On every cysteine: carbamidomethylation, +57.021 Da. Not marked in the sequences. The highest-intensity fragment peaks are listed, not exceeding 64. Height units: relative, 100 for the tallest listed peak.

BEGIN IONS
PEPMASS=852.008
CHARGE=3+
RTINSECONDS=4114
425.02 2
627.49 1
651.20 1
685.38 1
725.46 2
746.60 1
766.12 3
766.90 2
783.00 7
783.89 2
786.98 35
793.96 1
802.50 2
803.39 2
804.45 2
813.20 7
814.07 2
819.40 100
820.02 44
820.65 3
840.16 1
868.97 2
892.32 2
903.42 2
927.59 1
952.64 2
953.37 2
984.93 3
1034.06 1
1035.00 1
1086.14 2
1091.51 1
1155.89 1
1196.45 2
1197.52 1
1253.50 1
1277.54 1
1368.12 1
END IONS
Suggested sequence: RES[+79.9663]VVS[+79.9663]GDDRAEEDMDDVLEK (very strong, 99%)
Modifications: phosphorylation on S3 and phosphorylation on S6
Monoisotopic mass: 2552.9979 Da
Observed mass: 2553.002 Da
Annotation: {"y12++": 725.46, "y13++": 783.00, "b13-H2O++": 786.98, "precursor-H3PO4+++": 819.40, "b17-H3PO4++": 984.93}

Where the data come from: Sampled organism(s): Mus musculus. The sample was digested using trypsin. Instrument: LTQ Orbitrap Elite (fragmentation by CID). The fragment scans are low resolution (about ±0.5 m/z).